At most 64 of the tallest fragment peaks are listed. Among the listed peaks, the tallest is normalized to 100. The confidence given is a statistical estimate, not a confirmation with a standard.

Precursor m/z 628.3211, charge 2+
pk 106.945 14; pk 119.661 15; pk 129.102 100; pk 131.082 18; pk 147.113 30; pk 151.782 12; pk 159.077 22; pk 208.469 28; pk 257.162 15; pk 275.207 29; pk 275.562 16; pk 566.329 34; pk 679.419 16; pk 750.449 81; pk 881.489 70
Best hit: ASSEMALYQKK - 0.99
Modified residues: none | Theoretical neutral mass: 1254.6278 Da | Precursor error: -0.1 ppm | Bonds covered: 7 of 10 | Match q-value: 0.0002 | Protein's organism: Homo sapiens | Observed mass: 1254.628 Da | Residues the ladder does not order: A1-S2, S3-E4, Y8-Q9
Annotated peaks:
pk 106.945 14 [unknown]; pk 119.661 15 [unknown]; pk 129.102 100 [y1-H2O]; pk 131.082 18 [a2]; pk 147.113 30 [y1]; pk 151.782 12 [unknown]; pk 159.077 22 [b2]; pk 208.469 28 [unknown]; pk 257.162 15 [internal QK]; pk 275.207 29 [y2]; pk 275.562 16 [unknown]; pk 566.329 34 [y4]; pk 679.419 16 [y5]; pk 750.449 81 [y6]; pk 881.489 70 [y7]

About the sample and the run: Species of origin: Homo sapiens. Recorded for this sample: run type: fraction series; material: kidney cortex biopsy, pooled; fraction: gel slice 16. The protein sample was treated with trypsin for digestion. Instrument used: Q Exactive HF.